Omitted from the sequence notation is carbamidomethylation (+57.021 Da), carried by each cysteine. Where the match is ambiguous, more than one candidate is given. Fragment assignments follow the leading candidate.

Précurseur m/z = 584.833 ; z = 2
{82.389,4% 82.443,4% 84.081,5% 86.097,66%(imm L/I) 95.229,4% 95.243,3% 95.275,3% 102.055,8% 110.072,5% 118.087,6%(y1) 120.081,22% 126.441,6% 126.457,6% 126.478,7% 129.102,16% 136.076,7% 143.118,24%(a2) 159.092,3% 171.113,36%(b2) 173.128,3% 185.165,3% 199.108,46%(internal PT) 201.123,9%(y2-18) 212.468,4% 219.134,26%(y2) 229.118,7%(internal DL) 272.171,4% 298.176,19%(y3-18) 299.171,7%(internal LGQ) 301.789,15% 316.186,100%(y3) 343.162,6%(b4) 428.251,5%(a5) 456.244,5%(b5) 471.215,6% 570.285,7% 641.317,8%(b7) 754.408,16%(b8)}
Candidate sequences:
* AVGDLGQIVPTV: 99%
Modifications: none | Elemental formula: C52H89N13O17 | Explained intensity: 73% | Cleavages seen: 8 of 11 | Organism: Sordaria macrospora | Neutral mass: 1167.651 Da | Order taken from the database: A1-V2, G3-D4, G6-Q7

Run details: The sample is from Sordaria macrospora. Experimental condition: strain: R19027 (wild type); genotype: wild type; genome: PRJNA391581; material: mycelium; time: 7 days; medium: BMM liquid medium; method: trypsin digestion, pH 8. Protease: trypsin.